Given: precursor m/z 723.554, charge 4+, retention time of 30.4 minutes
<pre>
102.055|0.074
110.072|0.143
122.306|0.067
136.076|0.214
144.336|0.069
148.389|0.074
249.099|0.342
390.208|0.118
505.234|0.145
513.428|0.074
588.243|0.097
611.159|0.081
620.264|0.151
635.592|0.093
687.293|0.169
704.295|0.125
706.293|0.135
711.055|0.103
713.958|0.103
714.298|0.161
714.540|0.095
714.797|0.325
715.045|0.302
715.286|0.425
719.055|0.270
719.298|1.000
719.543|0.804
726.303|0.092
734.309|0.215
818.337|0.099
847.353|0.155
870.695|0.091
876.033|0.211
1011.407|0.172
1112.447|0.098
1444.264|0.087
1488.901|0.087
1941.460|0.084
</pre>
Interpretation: QHSSGGYDGDTNKHHGTTGGYNDDTNR
How sure: probable, 90%
Modified residues: none
Theoretical neutral mass: 2890.1887 Da
Explained intensity: 58%
Cleavages seen: 9 of 26
Order taken from the database: Q1-H2, S3-D8, G9-H14, H15-T17, G19-Y21, T25-R27
Annotation: 719.298 is precursor-NH3++++ | 719.543 is precursor-NH3++++ iso1 | 249.099 is b2-NH3 | 719.055 is precursor-H2O++++ | 734.309 is y6 | 136.076 is imm Y | 876.033 is y25+++ | 1011.407 is y9 | 687.293 is y19+++ | 620.264 is y5 | 505.234 is y4 | 110.072 is imm H | 704.295 is y13++ | 390.208 is y3 | 1112.447 is y10

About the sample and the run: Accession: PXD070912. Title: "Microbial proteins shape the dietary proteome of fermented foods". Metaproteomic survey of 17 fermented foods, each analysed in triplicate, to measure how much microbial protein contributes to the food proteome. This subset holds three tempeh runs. Sample conditions: material: tempeh; extract: SDS lysate, S-Trap tryptic peptides. The protein sample was treated with trypsin for digestion. Acquisition: HCD on Orbitrap Exploris 480.